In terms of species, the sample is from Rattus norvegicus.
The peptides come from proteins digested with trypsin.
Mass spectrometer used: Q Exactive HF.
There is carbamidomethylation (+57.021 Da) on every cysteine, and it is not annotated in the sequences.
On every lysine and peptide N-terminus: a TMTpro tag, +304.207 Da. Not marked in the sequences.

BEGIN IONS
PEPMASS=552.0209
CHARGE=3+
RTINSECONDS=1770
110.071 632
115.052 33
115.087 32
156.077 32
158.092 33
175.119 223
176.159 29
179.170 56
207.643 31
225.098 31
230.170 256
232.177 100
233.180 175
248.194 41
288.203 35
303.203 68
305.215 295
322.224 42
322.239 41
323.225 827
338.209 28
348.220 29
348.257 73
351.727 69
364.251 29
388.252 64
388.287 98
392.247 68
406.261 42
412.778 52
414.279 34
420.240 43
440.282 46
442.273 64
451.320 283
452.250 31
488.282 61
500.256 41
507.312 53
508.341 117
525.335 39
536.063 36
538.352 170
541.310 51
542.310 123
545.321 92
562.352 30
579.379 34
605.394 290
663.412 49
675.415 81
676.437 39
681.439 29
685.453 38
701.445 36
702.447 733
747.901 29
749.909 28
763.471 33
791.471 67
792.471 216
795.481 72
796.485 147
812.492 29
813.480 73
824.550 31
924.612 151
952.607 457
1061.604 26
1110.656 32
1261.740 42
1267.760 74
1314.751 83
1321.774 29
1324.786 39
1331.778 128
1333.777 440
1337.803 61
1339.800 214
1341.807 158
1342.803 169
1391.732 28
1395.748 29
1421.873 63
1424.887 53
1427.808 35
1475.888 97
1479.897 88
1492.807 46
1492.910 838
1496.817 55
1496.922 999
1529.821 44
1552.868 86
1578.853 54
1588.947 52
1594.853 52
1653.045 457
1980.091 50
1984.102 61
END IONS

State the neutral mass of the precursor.
(m/z − 1.00728) × 3 = 1653.041 Da.

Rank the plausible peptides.
SKQPPGK
Certainty: firm, 99%
Alternatives: none in contention

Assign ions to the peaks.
{"303.20": "y3++", "305.22": "cleaved tag", "351.73": "y4++", "364.25": "a1", "392.25": "b1", "412.78": "b2++", "451.32": "y1", "508.34": "y2", "525.34": "b4++", "605.39": "y3", "702.45": "y4", "813.48": "y5-NH3", "824.55": "b2", "924.61": "a3", "952.61": "b3"}